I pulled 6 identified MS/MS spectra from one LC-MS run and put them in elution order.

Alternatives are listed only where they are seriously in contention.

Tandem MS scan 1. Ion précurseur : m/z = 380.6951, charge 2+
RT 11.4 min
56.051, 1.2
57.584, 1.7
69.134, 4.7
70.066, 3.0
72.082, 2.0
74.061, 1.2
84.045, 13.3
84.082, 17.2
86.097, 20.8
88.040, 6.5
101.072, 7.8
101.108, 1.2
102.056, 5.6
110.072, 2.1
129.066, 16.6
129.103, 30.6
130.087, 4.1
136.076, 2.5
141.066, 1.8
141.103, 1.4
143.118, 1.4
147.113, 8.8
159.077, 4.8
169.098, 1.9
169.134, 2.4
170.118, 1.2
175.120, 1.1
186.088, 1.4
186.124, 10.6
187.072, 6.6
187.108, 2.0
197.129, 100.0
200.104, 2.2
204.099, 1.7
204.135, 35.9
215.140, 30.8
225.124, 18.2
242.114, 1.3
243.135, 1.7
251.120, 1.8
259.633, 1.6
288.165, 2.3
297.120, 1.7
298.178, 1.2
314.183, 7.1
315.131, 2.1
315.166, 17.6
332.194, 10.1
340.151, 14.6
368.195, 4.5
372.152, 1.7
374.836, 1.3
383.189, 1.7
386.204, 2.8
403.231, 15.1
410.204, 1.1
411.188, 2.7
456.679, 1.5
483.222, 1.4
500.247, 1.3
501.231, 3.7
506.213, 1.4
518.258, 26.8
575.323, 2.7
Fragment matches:
- y1+ +K, 147.113
- y2+ +G, 204.135
- y3+ +Q, 332.194
- y4+ +A, 403.231
- y5+ +D, 518.258
- y5++, 259.633
- b2+ +EI, 243.135
- y1-H2O+, 129.103
- y1-NH3+, 130.087
- y2-H2O+, 186.124
- y2-NH3+, 187.108
- y3-H2O+, 314.183
- y3-NH3+, 315.166
- y4-NH3+, 386.204
- y5-H2O+, 500.247
- y5-NH3+, 501.231
- y5-NH3++, 251.120
- b2-H2O+, 225.124
- b3-H2O+, 340.151
- b4-H2O+, 411.188
- a1+, 102.056
- a2+, 215.140
- int DA-CO, 159.077
- int QG, 186.088
- int DA, 187.072
- int AQ, 200.104
- int DAQ, 315.131
- int DAQG, 372.152
- immonium E-H2O, 84.045
- immonium K-NH3, 84.082
- immonium L/I, 86.097
- immonium D, 88.040
- immonium Q, 101.072
- immonium K, 101.108
Sequence: EIDAQGK
Confidence in the match: almost certain, 99%
Chemical formula: C31H53N9O13
Theoretical neutral mass: 759.3763 Da
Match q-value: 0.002

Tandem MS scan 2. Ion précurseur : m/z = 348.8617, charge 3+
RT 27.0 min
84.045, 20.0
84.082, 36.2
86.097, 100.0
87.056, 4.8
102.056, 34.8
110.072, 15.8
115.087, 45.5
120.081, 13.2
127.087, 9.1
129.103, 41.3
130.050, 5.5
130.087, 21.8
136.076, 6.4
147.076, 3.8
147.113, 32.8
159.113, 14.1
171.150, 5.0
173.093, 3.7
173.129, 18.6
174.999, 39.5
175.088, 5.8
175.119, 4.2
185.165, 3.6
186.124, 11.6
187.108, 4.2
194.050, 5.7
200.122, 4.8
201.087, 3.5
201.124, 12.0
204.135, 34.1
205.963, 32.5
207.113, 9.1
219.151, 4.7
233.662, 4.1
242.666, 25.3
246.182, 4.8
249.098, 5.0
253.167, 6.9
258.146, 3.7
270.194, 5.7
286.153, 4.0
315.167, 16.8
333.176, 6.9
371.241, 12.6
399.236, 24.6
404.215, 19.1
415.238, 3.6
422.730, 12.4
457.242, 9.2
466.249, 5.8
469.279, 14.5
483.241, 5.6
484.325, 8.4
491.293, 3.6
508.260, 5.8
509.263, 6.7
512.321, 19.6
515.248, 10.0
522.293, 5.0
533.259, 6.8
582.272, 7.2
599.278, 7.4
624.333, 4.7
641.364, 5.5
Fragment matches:
- y1+ +K, 147.113
- y2+ +G, 204.135
- y3+ +E, 333.176
- y4+ +A, 404.215
- y5+ +E, 533.259
- y8++ +REL, 466.249
- b2+ +IR, 270.194
- b3+ +E, 399.236
- b3++, 200.122
- b4+ +L, 512.321
- b5+ +E, 641.364
- y1-H2O+, 129.103
- y1-NH3+, 130.087
- y2-H2O+, 186.124
- y2-NH3+, 187.108
- y3-H2O+, 315.167
- y5-H2O+, 515.248
- y8-H2O++, 457.242
- b2-NH3+, 253.167
- b2-NH3++, 127.087
- b5-NH3+, 624.333
- a3+, 371.241
- a4+, 484.325
- int EA-CO, 173.093
- int EA, 201.087
- int RE, 286.153
- immonium E-H2O, 84.045
- immonium K-NH3, 84.082
- immonium L/I, 86.097
- immonium E, 102.056
Sequence: IRELEAEGK
Confidence in the match: almost certain, 99%
Chemical formula: C44H77N13O16
Theoretical neutral mass: 1043.5611 Da
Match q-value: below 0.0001
Organism: Mus musculus

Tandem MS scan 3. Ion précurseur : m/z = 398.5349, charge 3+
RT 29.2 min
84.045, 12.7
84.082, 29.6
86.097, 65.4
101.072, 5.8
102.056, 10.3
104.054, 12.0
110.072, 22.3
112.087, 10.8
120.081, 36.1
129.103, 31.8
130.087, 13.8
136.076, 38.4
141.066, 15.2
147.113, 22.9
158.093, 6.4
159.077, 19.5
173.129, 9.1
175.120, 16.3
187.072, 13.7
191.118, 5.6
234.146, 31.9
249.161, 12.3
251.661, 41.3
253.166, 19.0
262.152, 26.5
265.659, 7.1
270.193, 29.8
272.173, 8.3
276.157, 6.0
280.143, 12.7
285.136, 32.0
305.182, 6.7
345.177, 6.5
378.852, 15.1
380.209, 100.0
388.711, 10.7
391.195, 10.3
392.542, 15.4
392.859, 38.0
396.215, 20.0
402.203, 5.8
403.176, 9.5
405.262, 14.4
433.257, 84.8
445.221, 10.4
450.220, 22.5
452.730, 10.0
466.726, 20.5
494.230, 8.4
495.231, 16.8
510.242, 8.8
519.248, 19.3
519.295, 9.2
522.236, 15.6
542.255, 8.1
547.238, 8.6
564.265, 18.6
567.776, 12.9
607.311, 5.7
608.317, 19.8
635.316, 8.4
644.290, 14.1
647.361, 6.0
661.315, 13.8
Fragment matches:
- y1+ +R, 175.120
- y2+ +S, 262.152
- y3+ +E, 391.195
- y4+ +M, 522.236
- y5+ +I, 635.316
- y6++ +R, 396.215
- y8++ +MD, 519.248
- b3+ +RMD, 403.176
- b4++ +R, 280.143
- b6++ +IM, 402.203
- b7++ +E, 466.726
- b8++ +S, 510.242
- y1-NH3+, 158.093
- b4-NH3+, 542.255
- precursor-NH3+++, 392.859
- immonium E-H2O, 84.045
- immonium L/I, 86.097
- immonium E, 102.056
- immonium M, 104.054
- immonium R-NH3, 112.087
Sequence: RMDRIMESR
Confidence in the match: almost certain, 99%
Chemical formula: C46H84N18O15S2
Theoretical neutral mass: 1192.5805 Da
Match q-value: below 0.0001
Organism: Mus musculus
Probable second peptide in the scan: LRYPPNSESK [z=3] - y1+ 147.113, y2+ 234.146, b2+ 270.193, b3+ 433.257, y4+ 450.220, y5+ 564.265, y6+ 661.315

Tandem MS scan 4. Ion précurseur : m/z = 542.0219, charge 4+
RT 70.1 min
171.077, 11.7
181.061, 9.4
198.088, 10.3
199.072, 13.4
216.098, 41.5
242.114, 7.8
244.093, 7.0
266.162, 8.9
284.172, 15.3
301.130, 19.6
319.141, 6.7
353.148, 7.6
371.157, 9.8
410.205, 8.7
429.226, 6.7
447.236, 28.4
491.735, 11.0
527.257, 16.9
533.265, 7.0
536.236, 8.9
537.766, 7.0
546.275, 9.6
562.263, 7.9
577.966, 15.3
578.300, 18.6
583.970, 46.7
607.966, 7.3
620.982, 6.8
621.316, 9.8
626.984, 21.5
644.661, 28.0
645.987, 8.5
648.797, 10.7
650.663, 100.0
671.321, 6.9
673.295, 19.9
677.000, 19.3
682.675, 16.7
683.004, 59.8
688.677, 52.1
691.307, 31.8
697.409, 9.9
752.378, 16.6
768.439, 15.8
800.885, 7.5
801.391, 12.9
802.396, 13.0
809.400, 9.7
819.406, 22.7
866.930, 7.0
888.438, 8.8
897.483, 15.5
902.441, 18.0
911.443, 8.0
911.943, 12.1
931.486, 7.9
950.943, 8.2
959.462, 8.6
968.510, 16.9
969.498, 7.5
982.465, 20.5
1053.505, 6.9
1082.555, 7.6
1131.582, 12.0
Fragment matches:
- y2+ +HK, 284.172
- y3+ +Y, 447.236
- y4+ +D, 562.263
- y5+ +E, 691.307
- y6+ +K, 819.406
- y6++, 410.205
- y7+ +Y, 982.465
- y7++, 491.735
- y8+ +A, 1053.505
- y8++, 527.257
- y10++ +NE, 648.797
- y13+++ +RAI, 546.275
- y14+++ +I, 583.970
- y15+++ +E, 626.984
- y16+++ +A, 650.663
- y17+++ +N, 688.677
- b2+ +TN, 216.098
- y2-H2O+, 266.162
- y3-H2O+, 429.226
- y5-H2O+, 673.295
- y6-H2O+, 801.391
- y14-NH3++, 866.930
- b2-H2O+, 198.088
- b2-NH3+, 199.072
- precursor-NH3++++, 537.766
- int NE, 244.093
- int YH, 301.130
- int YKED, 536.236
- y6-H2O+ isotope, 802.396
Sequence: TNAEIRAINEAYKEDYHK
Confidence in the match: almost certain, 99%
Chemical formula: C94H145N27O32
Theoretical neutral mass: 2164.0549 Da
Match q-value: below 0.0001

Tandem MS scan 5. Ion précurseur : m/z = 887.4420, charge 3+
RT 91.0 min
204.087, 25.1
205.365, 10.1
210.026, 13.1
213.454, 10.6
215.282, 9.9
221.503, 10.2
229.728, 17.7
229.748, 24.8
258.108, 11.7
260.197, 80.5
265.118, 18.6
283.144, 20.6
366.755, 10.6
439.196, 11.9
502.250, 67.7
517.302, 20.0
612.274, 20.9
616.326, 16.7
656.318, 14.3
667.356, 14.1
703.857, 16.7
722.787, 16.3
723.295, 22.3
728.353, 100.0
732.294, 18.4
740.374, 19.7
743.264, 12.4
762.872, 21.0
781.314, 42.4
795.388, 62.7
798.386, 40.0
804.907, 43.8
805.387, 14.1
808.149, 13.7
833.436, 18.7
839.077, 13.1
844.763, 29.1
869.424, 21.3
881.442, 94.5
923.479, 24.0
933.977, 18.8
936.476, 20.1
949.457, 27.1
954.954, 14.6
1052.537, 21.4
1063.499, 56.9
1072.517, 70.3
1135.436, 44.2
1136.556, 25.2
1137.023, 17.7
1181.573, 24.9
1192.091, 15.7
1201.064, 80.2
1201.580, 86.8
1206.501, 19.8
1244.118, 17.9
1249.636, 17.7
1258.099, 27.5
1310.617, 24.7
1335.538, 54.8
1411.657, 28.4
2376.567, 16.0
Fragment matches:
- y2+ +LK, 260.197
- y4+ +QE, 517.302
- y6+ +YD, 795.388
- y7+ +K, 923.479
- y8+ +E, 1052.537
- y9+ +E, 1181.573
- y10+ +E, 1310.617
- y11+ +T, 1411.657
- y12++ +L, 762.872
- b4+, 612.274
- b5+ +K, 740.374
- b7+ +PV, 936.476
- b9+ +AE, 1136.556
- b10+ +L, 1249.636
- b13++ +TEE, 804.907
- b14++ +E, 869.424
- b17++ +KYD, 1072.517
- b19++ +QE, 1201.064
- b10-H2O++, 616.326
- b11-NH3++, 667.356
- b17-H2O++, 1063.499
- a2+, 265.118
- precursor-H2O+++, 881.442
- int QE, 258.108
Sequence: EYYRKPVAELTEEEKYDQELK
Confidence in the match: almost certain, 99%
Chemical formula: C119H182N28O41
Theoretical neutral mass: 2659.3017 Da
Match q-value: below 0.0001
Organism: Mus musculus

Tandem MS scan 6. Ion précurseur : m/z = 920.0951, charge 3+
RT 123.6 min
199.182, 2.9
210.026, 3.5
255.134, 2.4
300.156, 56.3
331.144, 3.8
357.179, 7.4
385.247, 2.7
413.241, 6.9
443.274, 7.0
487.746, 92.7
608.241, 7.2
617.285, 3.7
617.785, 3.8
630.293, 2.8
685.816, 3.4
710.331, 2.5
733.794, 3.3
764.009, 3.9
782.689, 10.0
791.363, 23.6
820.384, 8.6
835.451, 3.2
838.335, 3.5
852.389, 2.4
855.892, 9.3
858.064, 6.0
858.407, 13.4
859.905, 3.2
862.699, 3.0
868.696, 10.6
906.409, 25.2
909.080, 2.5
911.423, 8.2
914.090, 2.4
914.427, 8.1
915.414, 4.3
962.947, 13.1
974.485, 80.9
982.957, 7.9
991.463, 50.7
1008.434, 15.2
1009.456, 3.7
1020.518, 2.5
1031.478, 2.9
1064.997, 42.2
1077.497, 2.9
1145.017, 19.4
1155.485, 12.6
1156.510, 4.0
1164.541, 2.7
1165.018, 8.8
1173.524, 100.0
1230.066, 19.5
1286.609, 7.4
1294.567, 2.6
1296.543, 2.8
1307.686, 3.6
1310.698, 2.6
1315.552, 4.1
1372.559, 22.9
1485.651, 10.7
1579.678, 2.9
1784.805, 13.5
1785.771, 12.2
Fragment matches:
- y9+, 974.485
- y9++, 487.746
- y12++ +GSD, 617.285
- y13++ +H, 685.816
- y15++ +PN, 791.363
- y16++ +E, 855.892
- y17++ +T, 906.409
- y18++ +L, 962.947
- y19++ +G, 991.463
- y20++ +F, 1064.997
- y21++ +C[Carbamidomethyl], 1145.017
- y22++ +G, 1173.524
- y23++ +L, 1230.066
- y23+++, 820.384
- y24++ +L, 1286.609
- b3+ +GEL, 300.156
- b4+ +L, 413.241
- b6+ +GC[Carbamidomethyl], 630.293
- b17+, 1784.805
- y19-NH3++, 982.957
- y22-NH3++, 1165.018
- a4+, 385.247
- precursor-H2O+++, 914.090
- precursor-NH3+++, 914.427
- int LGC[Carbamidomethyl], 331.144
- int PNHGSD, 608.241
- y12++ isotope, 617.785
Sequence: GELLGC[Carbamidomethyl]FGLTEPNHGSDPGGMETRAR
Confidence in the match: almost certain, 99%
Chemical formula: C114H180N36O40S2
Theoretical neutral mass: 2757.2599 Da
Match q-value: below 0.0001
Organism: Mus musculus

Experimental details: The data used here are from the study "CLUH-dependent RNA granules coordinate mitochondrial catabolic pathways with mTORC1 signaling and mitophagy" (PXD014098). The sample was sourced from Mus musculus. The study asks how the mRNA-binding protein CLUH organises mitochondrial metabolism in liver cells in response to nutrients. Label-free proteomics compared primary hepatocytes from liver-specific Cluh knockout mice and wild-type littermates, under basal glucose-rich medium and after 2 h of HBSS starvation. Proteins extracted in 4% SDS, acetone precipitated, reduced/alkylated, LysC/trypsin digested, SDB-RPS StageTip desalted; Easy nLC 1000 with 50 cm C18 column, 240 min gradient, Q Exactive Plus DDA top10 HCD; MaxQuant LFQ. Sample details: material: primary hepatocytes; genotype: liver-specific Cluh knockout. The protease here was trypsin. Peptide fragmentation: HCD.